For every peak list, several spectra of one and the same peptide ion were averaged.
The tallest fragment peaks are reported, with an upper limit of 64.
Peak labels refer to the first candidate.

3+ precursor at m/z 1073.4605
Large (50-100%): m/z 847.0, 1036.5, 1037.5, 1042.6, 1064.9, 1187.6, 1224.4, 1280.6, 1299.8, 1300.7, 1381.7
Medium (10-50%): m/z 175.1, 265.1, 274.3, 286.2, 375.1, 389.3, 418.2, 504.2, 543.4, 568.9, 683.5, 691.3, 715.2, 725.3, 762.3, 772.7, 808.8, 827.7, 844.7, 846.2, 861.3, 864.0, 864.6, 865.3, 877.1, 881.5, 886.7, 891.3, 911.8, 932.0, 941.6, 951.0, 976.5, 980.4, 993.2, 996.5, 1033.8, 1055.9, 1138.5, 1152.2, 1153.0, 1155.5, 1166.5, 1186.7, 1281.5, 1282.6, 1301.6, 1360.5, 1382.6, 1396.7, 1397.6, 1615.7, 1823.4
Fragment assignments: 274.3 -> y2 +VR, 389.3 -> y3 +D, 865.3 -> y7, 1037.5 -> y9 +TA, 1166.5 -> y10 +E, 1280.6 -> y11 +N, 1381.7 -> y12 +T, 691.3 -> y12++, 911.8 -> y15++ +YDY, 375.1 -> b4, 1396.7 -> b15, 286.2 -> b3-H2O, 175.1 -> b2 or y1, 1281.5 -> y11 13C, 1382.6 -> y12 13C, 1397.6 -> b15 13C
Peptide: SSEAGGSSSFASNNIYDYTNETAN[Deamidated]DVFDVR
Assignment confidence: likely
Other contenders: SSEAGGSSSFASNNIYDYTN[Deamidated]ETANDVFDVR, unlikely
Too few site-determining ions to place the modification firmly.
Source protein: Maltoporin (lamB, P02943)
Position in protein: 171-200
Protein's organism: Escherichia coli

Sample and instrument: Sample: Escherichia coli. Acquired with HCD fragmentation. Fragments were measured at unit resolution, so match them within 0.5 m/z.